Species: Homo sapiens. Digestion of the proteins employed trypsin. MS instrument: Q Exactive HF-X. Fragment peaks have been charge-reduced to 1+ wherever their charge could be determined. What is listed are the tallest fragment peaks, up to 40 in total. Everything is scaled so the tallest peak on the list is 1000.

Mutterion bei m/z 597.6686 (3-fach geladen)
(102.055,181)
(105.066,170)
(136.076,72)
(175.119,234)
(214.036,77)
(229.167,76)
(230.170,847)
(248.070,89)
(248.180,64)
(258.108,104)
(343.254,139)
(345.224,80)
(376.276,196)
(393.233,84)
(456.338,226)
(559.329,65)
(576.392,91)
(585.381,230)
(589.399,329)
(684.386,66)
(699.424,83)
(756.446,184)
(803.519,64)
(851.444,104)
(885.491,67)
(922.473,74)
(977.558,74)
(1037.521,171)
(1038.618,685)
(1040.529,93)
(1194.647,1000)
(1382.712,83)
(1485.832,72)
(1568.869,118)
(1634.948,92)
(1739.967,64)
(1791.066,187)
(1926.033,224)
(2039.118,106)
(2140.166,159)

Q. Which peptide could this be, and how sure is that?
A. (+229.16)-IIENGENEK(+229.16)TVS
Confidence: 99%

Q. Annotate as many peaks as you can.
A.
102.055,immonium E
230.170,whole tag
343.254,b_1
456.338,b_2
585.381,b_3
699.424,b_4
756.446,b_5
885.491,b_6
1485.832,b_9
1568.869,b_10-H2O